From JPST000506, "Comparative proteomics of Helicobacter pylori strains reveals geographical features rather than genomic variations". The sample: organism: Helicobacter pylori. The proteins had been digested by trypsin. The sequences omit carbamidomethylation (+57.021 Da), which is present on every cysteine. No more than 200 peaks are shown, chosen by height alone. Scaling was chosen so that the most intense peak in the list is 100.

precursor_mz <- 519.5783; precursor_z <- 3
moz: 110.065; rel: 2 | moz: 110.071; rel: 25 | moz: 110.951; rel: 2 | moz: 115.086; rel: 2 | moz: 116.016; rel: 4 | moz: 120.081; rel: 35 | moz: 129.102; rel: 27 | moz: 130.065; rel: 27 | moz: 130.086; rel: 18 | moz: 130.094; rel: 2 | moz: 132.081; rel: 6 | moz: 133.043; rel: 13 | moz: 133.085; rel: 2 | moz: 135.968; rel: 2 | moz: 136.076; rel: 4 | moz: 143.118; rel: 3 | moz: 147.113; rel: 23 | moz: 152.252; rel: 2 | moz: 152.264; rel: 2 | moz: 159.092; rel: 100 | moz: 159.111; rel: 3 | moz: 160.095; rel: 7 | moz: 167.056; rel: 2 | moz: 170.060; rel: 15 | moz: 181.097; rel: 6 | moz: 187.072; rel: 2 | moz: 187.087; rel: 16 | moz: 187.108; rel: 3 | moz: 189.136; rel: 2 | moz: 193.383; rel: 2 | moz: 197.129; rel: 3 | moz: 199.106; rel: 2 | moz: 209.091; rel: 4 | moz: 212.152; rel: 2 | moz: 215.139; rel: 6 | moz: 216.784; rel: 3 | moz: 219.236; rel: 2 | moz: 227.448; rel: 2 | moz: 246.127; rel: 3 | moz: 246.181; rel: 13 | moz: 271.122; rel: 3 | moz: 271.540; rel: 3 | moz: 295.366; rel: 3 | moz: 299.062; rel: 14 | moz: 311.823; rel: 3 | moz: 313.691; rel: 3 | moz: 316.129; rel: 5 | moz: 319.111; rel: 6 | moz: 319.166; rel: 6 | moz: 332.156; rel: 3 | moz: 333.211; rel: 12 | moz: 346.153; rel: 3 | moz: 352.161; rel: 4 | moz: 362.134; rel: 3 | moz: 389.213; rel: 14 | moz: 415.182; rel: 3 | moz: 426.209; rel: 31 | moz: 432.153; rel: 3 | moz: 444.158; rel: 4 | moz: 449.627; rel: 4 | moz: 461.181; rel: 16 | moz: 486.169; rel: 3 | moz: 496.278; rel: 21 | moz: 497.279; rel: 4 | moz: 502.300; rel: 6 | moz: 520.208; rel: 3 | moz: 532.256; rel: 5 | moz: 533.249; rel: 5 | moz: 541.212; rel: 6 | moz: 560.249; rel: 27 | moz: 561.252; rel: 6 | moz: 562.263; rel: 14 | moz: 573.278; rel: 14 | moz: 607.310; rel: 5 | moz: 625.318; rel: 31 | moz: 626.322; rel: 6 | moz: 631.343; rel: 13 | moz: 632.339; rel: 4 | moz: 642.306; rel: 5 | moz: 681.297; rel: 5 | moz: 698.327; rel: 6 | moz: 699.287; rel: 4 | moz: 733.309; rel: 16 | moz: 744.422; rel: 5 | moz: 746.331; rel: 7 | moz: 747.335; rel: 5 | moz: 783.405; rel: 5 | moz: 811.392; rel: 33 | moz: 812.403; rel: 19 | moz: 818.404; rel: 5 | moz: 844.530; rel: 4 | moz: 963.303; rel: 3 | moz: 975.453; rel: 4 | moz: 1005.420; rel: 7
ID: KGCDVWWEYSVK
How sure: very strong, 99%
PTMs: only the fixed ones
Molecular formula: C72H101N17O20S
Calculated mass: 1555.7129 Da
Error: +0.1 ppm
Intensity explained: 48%
Bond coverage: 9 of 11
Source protein: Isoleucine--tRNA ligase (ileS, P56456)
Residues: 506-517
Organism: Helicobacter pylori
Order not shown by the fragments: K1-C3
Interpreted peaks: [(129.102, "y1-H2O"), (130.086, "y1-NH3"), (133.043, "imm. C(cam)"), (136.076, "imm. Y"), (147.113, "y1"), (159.092, "imm. W"), (160.095, "imm. W M+1"), (246.181, "y2"), (333.211, "y3"), (346.153, "b3"), (432.153, "int. GCDV"), (444.158, "b4-NH3"), (461.181, "b4"), (496.278, "y4"), (497.279, "y4 M+1"), (532.256, "a5"), (560.249, "b5"), (561.252, "b5 M+1"), (607.310, "y5-H2O"), (625.318, "y5"), (626.322, "y5 M+1"), (746.331, "b6"), (747.335, "b6 M+1"), (811.392, "y6"), (812.403, "y6 M+1")]
Further peaks fit a co-eluting peptide: QVHGEFLLELGNAK/3 at m/z 518.95, with y4 389.213, y5 502.300, y6 631.343, b6 698.327, y7 744.422